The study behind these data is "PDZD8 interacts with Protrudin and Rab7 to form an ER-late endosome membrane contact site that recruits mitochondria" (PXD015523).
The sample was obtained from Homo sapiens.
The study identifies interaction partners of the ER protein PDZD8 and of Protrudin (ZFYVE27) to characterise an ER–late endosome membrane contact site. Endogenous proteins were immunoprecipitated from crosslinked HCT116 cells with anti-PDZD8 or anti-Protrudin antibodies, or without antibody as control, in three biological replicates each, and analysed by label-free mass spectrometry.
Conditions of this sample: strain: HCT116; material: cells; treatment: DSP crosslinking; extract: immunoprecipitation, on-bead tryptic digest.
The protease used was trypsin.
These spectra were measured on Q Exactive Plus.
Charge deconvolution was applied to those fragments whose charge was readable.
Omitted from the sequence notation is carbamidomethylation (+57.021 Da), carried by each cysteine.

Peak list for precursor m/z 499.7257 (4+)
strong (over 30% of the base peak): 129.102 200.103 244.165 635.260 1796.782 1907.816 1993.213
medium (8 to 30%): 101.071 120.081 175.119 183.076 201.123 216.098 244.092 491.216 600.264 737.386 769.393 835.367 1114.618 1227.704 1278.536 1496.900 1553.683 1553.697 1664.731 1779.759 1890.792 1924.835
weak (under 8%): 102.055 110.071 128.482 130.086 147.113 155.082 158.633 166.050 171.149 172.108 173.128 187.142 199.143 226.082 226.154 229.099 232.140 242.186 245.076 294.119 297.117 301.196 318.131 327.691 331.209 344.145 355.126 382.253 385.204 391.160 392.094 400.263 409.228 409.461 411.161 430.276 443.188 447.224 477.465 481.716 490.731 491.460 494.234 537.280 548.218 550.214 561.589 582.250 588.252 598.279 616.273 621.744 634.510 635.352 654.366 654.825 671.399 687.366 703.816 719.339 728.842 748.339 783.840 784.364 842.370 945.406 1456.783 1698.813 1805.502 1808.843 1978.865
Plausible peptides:
1. AQNEFKDEAQSLSHS[Phospho]PK: 0.98
Modified residues: phosphorylation on S15
Molecular formula: C81H127N24O33P
Theoretical neutral mass: 1994.8735 Da
Mass error: +0.1 ppm
Backbone bonds with an ion: 15 of 16
Protein: PDZ domain-containing protein 8 (PDZD8, Q8NEN9)
Position in protein: 507-523
Taxon: Homo sapiens
Measured neutral mass: 1994.874 Da
Peak annotations: 147.113 -> y1 +K, 244.165 -> y2 +P, 411.161 -> y3 +S[Phospho], 548.218 -> y4 +H, 635.260 -> y5 +S, 318.131 -> y5^2, 748.339 -> y6 +L, 835.367 -> y7 +S, 582.250 -> y10^2 +EAQ, 1278.536 -> y11 +D, 703.816 -> y12^2 +K, 1553.697 -> y13 +F, 561.589 -> y14^3 +E, 1796.782 -> y15 +N, 1924.835 -> y16 +Q, 200.103 -> b2 +AQ, 443.188 -> b4 +NE, 481.716 -> b8^2, 129.102 -> y1-H2O, 130.086 -> y1-NH3, 226.154 -> y2-H2O, 537.280 -> y5-H3PO4, 737.386 -> y7-H3PO4, 654.825 -> y12-H3PO4^2, 1664.731 -> y14-H2O, 1698.813 -> y15-H3PO4, 1779.759 -> y15-NH3, 1907.816 -> y16-NH3, 183.076 -> b2-NH3, 297.117 -> b3-NH3, 945.406 -> b8-NH3, 616.273 -> b11-NH3^2, 784.364 -> b14-H2O^2, 172.108 -> a2, 173.128 -> internal-SL-CO, 201.123 -> internal-SL, 216.098 -> internal-QS, 226.082 -> internal-NE-H2O, 244.092 -> internal-NE, 245.076 -> internal-DE, 391.160 -> internal-NEF, 392.094 -> internal-SHS[Phospho], 101.071 -> imm(Q), 102.055 -> imm(E), 110.071 -> imm(H), 120.081 -> imm(F)